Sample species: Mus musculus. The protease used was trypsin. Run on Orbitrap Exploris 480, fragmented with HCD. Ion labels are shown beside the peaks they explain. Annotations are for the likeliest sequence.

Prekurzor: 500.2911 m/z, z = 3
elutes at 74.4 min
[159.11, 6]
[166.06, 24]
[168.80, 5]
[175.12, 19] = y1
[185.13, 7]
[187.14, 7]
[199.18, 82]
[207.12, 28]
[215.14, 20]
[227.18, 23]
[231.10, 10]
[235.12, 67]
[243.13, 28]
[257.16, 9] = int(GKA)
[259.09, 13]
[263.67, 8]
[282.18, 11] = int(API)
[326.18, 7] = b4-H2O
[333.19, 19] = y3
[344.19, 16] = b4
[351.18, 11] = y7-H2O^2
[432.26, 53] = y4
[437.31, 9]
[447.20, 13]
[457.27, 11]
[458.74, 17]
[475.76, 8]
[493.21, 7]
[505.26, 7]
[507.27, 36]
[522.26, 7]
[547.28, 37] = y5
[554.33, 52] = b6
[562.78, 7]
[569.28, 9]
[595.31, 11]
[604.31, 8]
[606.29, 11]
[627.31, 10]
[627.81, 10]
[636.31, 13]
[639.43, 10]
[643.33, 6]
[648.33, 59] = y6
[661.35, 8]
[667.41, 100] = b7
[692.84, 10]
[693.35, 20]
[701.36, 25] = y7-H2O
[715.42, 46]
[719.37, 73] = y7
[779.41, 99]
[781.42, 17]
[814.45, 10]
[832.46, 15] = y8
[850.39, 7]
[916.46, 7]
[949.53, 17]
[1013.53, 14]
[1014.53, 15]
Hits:
#1 SGKAPILIATDVASR [0.99]
Modifications: none | Formula: C65H115N19O21 | Theoretical neutral mass: 1497.8515 Da | Bonds covered: 9 of 14 | Residues whose order the peaks leave open: S1-A4, P5-I6, A13-S14